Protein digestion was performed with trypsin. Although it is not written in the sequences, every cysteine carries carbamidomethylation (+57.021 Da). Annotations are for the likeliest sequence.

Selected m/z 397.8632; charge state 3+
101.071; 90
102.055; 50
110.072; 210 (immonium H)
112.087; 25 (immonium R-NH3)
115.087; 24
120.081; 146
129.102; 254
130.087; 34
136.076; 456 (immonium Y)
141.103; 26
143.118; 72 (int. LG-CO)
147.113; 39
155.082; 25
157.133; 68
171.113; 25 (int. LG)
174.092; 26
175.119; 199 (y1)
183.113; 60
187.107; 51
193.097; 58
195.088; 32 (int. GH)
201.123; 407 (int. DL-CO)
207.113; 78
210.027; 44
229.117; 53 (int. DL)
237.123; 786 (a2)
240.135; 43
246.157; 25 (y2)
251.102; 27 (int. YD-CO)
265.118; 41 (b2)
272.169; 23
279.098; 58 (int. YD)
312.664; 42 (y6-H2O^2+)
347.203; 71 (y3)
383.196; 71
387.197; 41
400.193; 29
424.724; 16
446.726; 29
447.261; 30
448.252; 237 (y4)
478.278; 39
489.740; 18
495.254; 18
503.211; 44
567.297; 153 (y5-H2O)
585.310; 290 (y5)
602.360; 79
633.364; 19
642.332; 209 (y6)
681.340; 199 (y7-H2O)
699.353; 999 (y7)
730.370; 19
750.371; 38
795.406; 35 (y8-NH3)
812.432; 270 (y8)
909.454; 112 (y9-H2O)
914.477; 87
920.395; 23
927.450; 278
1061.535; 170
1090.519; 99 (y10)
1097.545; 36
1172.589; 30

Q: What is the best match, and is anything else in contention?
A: TYDLGGHTTAR
Estimated probability: 0.99

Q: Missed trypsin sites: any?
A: None.

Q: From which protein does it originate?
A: Sar1family small GTPase (ACA1_070570, L8HD25), residues 68 to 78.

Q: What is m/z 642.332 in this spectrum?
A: Ion: y6. m/z: 642.332. Corresponds to the last 6 residues (GHTTAR), charge 1+.

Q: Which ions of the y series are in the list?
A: y1, y2, y3, y4, y5, y6, y7, y8 and y10.